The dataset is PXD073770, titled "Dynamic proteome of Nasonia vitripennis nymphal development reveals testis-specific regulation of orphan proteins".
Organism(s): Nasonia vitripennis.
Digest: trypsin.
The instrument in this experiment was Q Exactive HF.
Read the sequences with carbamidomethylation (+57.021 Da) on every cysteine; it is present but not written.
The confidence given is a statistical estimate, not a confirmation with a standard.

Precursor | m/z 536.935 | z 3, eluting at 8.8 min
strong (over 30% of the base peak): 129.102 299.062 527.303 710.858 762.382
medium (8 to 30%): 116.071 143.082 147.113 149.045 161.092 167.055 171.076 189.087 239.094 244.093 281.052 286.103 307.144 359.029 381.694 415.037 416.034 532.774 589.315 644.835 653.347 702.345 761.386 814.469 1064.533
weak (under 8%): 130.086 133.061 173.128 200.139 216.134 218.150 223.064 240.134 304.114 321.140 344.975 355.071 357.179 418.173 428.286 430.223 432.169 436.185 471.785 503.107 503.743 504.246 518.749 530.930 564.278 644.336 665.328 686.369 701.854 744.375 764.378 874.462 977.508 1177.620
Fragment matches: y1 +K at 147.11; y2 +C at 307.14; y3 +E at 436.19; y4 +K at 564.28; y5 +T at 665.33; y6 +P at 762.38; y6++ at 381.69; y8 +SK at 977.51; y9 +S at 1064.53; y9++ at 532.77; y10 +L at 1177.62; y10++ at 589.32; y11++ +Q at 653.35; y12++ +D at 710.86; y13++ +T at 761.39; b2 +ST at 189.09; b3 +D at 304.11; b4 +Q at 432.17; y1-H2O at 129.10; y1-NH3 at 130.09; y3-H2O at 418.17; y6-H2O at 744.38; y11-H2O++ at 644.34; y11-NH3++ at 644.84; y12-H2O++ at 701.85; y12-NH3++ at 702.35; b2-H2O at 171.08; b3-H2O at 286.10; a2 at 161.09; p-H2O+++ at 530.93; SK internal at 216.13; DQ internal at 244.09; DQL internal at 357.18
Candidate: STDQLSSKPTKECK, 99%
Mods: only the fixed ones
Formula: C65H113N19O26S
Theoretical neutral mass: 1607.7825 Da
Explained intensity: 54%